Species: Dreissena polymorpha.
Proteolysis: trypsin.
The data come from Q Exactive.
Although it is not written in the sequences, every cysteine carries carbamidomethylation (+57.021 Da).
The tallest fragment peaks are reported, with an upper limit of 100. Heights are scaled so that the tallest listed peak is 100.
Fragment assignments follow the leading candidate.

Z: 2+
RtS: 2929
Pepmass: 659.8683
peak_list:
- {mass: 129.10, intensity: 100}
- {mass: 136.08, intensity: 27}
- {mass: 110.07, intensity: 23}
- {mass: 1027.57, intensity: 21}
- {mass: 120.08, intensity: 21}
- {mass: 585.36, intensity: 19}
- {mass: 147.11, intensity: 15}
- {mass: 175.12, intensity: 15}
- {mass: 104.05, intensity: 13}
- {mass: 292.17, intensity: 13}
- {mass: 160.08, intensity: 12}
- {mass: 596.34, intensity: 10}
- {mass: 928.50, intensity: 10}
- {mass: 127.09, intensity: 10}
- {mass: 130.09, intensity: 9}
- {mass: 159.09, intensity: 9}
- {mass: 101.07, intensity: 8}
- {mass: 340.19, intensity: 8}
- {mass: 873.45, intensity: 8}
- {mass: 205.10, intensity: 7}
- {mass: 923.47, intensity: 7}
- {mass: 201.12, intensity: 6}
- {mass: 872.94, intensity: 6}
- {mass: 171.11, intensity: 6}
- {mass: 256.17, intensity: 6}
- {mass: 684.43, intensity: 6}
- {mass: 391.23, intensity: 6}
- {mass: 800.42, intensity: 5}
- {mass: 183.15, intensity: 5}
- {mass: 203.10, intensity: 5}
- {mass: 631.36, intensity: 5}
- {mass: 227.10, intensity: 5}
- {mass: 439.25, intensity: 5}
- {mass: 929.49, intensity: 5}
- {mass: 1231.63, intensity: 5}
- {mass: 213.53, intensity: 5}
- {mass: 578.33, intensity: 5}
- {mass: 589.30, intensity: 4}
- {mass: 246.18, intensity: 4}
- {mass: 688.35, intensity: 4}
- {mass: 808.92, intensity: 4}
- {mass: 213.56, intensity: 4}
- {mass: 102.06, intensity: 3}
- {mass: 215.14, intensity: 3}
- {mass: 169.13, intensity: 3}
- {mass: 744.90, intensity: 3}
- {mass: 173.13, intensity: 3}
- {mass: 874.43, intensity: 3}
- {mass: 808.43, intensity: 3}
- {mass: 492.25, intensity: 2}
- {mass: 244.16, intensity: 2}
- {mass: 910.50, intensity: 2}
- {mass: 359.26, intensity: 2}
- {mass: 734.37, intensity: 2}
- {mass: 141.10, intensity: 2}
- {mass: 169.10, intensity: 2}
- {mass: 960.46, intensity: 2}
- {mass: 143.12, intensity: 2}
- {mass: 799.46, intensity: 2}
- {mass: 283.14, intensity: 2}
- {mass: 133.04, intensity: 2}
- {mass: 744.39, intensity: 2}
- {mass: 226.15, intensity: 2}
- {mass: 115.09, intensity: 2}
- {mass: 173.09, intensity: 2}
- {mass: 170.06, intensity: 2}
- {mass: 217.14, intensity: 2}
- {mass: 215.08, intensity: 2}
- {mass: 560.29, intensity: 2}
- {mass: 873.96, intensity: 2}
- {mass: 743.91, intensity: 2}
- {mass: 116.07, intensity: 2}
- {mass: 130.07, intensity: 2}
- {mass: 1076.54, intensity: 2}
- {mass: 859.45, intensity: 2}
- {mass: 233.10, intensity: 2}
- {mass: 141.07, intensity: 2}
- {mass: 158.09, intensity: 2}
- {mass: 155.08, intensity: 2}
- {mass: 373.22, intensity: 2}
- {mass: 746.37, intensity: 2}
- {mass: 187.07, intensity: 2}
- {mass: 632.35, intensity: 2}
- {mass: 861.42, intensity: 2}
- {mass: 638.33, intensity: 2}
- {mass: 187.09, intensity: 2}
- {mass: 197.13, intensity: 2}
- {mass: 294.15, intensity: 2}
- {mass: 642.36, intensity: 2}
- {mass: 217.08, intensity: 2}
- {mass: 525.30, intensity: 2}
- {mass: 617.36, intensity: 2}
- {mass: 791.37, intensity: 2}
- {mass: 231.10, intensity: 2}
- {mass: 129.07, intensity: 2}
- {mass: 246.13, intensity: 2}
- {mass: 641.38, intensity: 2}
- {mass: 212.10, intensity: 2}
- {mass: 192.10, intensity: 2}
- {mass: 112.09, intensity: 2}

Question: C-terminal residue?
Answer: Lysine, written K.

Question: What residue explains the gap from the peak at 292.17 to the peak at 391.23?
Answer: The spacing comes out at 99.06. That corresponds to valine (V), residue mass 99.07.

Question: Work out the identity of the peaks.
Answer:
  102.06 immonium E
  129.10 y1-H2O
  130.09 y1-NH3
  136.08 immonium Y
  147.11 y1
  246.18 y2
  292.17 b2
  340.19 PEL internal
  359.26 y3
  373.22 b3-H2O
  391.23 b3
  439.25 VPEL internal
  578.33 y10++
  585.36 y5
  684.43 y6
  734.37 b6
  799.46 y7
  910.50 y8-H2O
  928.50 y8
  960.46 b8
  1027.57 y9

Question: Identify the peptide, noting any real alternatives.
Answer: YKVEDVPELVK [99%]

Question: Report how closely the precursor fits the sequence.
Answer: The computed m/z is 659.8663; the error is therefore +3.1 ppm.